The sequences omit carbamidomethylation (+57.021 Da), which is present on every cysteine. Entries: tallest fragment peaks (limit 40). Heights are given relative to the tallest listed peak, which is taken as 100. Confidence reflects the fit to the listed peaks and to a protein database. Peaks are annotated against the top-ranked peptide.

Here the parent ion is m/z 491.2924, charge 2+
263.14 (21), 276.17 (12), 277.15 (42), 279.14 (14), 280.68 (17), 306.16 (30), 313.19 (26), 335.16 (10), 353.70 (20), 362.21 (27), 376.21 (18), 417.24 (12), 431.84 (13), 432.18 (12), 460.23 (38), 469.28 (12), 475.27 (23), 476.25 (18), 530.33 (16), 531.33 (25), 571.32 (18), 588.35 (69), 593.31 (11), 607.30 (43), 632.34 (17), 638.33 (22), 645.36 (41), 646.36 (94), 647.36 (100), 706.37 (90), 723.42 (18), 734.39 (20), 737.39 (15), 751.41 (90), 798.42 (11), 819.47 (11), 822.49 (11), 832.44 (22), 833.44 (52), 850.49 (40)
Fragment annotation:
276.17	b2
313.19	int AQI
376.21	b6 2+
475.27	b4
476.25	int AQIY
571.32	b5-NH3
588.35	b5
723.42	a6
734.39	b6-NH3
751.41	b6
822.49	a7
833.44	b7-NH3
850.49	b7
Peptide call: FKAQIYVL
Confidence: 95%
Modified residues: none
Calculated monoisotopic mass: 980.5695 Da
Precursor mass error: +0.8 ppm
Measured neutral mass: 980.570 Da
Peptide ends: one end was not made by the enzyme

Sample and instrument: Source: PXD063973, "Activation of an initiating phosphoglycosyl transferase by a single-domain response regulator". The sample was sourced from Myxococcus xanthus DK 1622. Experimental condition: strain: DK1622 background; material: cells. Digestion was done with trypsin. Recorded with HCD fragmentation (instrument: Orbitrap Exploris 480).